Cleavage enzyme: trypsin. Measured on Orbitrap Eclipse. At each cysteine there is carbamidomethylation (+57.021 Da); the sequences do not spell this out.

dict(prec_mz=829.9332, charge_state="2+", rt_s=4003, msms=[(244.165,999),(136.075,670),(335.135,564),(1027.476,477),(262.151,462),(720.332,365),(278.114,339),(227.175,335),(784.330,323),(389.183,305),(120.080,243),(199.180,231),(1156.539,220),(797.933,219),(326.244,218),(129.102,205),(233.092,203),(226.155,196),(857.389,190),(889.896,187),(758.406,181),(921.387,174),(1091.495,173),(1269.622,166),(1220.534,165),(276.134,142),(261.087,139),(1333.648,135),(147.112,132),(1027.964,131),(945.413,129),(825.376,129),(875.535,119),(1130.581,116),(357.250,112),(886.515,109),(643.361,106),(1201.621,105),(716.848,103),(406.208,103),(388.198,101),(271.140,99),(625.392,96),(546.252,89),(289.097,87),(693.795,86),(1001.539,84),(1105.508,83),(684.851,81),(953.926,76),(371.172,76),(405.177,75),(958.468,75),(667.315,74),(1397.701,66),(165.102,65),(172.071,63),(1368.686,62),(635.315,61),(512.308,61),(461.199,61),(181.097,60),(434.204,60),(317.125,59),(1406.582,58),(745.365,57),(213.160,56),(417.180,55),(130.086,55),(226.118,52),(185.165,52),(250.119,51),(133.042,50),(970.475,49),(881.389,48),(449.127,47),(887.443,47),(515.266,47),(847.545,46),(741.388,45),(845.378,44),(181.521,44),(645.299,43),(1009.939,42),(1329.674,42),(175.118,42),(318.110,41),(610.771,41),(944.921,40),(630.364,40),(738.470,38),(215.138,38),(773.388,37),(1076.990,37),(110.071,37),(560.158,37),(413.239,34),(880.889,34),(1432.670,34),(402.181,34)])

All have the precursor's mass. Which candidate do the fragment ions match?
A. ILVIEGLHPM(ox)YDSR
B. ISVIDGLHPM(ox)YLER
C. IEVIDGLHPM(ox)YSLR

Candidate A: ILVIEGLHPM(ox)YDSR. Matched b and y ions by option: 18 for A, 2 for B and 2 for C.

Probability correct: 0.99
Ions assigned: imm. Y 136.075, y2 262.151, y6-CH4SO 720.332, b2 227.175, y6 784.330, a2 199.180, y10-CH4SO 1156.539, precursor-CH4SO++ 797.933, b3 326.244, y7-CH4SO 857.389, y7 921.387, y9 1091.495, y11-CH4SO 1269.622, y10 1220.534, b8 875.535, y12++ 716.848, b6 625.392, y9++ 546.252, y12-CH4SO++ 684.851, y11++ 667.315, b12 1397.701, y12-CH4SO 1368.686, y11-CH4SO++ 635.315, y7++ 461.199, y8-CH4SO 970.475, a8 847.545, y13-CH4SO++ 741.388, y1 175.118, y10++ 610.771, b7 738.470, y13++ 773.388, imm. H 110.071, int IEGL 413.239
Likely also present: YNGVFQECCQAEDKGACLLPK, 3+, precursor 829.71. Ions: y1 147.112, y2 244.165, b2 278.114, b3 335.135, y3 357.250, b4 434.204, y5 630.364, y8 886.515, y9 1001.539, y10 1130.581, y11 1201.621